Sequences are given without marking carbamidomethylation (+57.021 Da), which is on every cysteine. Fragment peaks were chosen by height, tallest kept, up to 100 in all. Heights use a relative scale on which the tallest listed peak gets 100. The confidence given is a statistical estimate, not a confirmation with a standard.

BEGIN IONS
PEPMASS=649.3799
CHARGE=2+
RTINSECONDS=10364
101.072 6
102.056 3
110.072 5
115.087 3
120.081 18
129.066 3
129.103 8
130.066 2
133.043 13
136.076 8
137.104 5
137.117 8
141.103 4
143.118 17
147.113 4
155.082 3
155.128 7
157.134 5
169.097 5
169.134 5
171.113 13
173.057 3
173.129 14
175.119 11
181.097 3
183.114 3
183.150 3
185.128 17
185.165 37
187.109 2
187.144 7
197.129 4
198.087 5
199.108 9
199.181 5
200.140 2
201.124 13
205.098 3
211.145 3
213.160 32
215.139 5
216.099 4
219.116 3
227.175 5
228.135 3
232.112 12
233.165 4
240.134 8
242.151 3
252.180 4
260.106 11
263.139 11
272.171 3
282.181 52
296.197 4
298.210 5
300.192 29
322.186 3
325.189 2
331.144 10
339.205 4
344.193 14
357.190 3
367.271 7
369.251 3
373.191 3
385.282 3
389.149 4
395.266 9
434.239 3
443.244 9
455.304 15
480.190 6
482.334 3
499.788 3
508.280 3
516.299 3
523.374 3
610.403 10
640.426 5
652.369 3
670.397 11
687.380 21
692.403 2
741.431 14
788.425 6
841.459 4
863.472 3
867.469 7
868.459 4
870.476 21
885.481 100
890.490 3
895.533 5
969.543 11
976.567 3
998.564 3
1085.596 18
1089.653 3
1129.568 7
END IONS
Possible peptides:
  VLSLPTPTSGLGR - firm
Calculated monoisotopic mass: 1296.7402 Da
Backbone bonds with an ion: 6 of 12
Protein match: B-lymphocyte antigen CD19 (CD19, P15391)
Position in protein: 351-363
Organism: Homo sapiens
Annotation:
175.119 → y1
687.380 → y7
344.193 → y7^2+
788.425 → y8
885.481 → y9
443.244 → y9^2+
998.564 → y10
499.788 → y10^2+
1085.596 → y11
213.160 → b2
300.192 → b3
867.469 → y9-18
868.459 → y9-17
434.239 → y9-18^2+
282.181 → b3-18
395.266 → b4-18
185.165 → a2
143.118 → int(GL-28)
171.113 → int(GL)
173.129 → int(LS-28)
181.097 → int(PT-18)
183.114 → int(LS-18)
183.150 → int(LP-28)
199.108 → int(PT)
201.124 → int(LS)
211.145 → int(LP)
228.135 → int(GLG)

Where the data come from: The specimen is from Homo sapiens. Conditions of this sample: material: formalin-fixed paraffin-embedded tumor tissue; clinical group: diffuse large B-cell lymphoma; mixed: patient tumor and super-SILAC cell line standard; extract: tryptic peptides, strong anion exchange fractionation. Frag. method: HCD.